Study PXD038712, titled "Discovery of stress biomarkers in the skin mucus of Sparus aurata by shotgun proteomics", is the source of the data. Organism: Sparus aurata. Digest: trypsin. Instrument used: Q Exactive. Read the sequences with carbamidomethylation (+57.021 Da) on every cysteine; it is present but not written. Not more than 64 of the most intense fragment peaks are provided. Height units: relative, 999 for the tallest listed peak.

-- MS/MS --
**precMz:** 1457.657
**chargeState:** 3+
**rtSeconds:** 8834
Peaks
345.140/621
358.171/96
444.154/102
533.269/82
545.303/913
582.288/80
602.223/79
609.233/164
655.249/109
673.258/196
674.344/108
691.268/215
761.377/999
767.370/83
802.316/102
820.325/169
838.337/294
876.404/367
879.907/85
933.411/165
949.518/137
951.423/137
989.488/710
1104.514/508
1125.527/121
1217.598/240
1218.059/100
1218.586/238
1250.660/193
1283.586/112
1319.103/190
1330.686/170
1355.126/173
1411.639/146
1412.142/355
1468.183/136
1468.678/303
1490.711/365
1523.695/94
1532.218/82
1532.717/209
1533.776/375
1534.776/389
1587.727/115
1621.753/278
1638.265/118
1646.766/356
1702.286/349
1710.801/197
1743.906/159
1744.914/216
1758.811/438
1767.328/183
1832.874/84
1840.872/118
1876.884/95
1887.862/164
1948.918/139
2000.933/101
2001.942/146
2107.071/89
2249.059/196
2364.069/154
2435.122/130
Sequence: not identified
Neutral mass: 4369.949 Da